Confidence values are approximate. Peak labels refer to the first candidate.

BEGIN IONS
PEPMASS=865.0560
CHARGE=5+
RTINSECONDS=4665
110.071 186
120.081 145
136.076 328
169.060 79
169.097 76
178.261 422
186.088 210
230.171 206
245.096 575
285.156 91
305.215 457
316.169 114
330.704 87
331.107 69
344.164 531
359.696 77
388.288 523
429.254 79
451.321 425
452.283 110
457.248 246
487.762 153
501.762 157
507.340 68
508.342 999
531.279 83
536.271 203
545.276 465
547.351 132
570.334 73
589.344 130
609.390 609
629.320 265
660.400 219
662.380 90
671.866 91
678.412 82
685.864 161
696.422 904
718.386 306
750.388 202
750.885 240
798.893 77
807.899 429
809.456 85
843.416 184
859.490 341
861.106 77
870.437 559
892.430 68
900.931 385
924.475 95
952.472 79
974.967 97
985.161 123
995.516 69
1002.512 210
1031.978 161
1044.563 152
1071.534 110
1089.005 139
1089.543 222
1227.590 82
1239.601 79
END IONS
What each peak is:
Imm-H 110.071
Imm-F 120.081
Imm-Y 136.076
internal PA 169.097
internal GQ 186.088
internal PM[Oxidation] 245.096
internal VGQ 285.156
tag ion 305.215
internal PM[Oxidation]V 344.164
b3²⁺ 359.696
y1 451.321
b1 452.283
internal PM[Oxidation]VL 457.248
b5²⁺ 501.762
y2 508.342
b6-H2O²⁺ 536.271
b6²⁺ 545.276
internal NK[TMTpro] 547.351
internal PM[Oxidation]VLL 570.334
b2 589.344
y3 609.390
b8²⁺ 629.320
internal DNK[TMTpro] 662.380
y4-H2O 678.412
b9²⁺ 685.864
y4 696.422
b3 718.386
b10²⁺ 750.388
b10²⁺ isotope 750.885
b11-H2O²⁺ 798.893
b11²⁺ 807.899
b12²⁺ 843.416
y5 859.490
b17³⁺ 870.437
b13²⁺ 900.931
b5 1002.512
b15²⁺ 1031.978
y7 1044.563
b6-H2O 1071.534
b16²⁺ 1089.005
b6 1089.543
Candidate: [TMTpro]-FHEFHSPALEDADFDNK[TMTpro]PM[Oxidation]VLLVGQYSTGK[TMTpro]
How sure: firm, 99%
Modified residues: a TMTpro tag on the N-terminus, a TMTpro tag on K17, oxidation on M19 and a TMTpro tag on K30
Formula: C178[13C]21H301N41[15N]6O57S
Calculated monoisotopic mass: 4320.2347 Da
Precursor error: +2.1 ppm
Share of listed intensity explained: 79%
Backbone bonds with an ion: 20 of 29
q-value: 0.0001
Measured neutral mass: 4320.244 Da

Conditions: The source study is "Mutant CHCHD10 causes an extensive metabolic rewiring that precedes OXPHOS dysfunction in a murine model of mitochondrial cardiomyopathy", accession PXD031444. The sample was obtained from Mus musculus. Recorded for this sample: material: heart. The protein sample was treated with trypsin for digestion. Fragmentation: HCD; instrument: Orbitrap Fusion Lumos.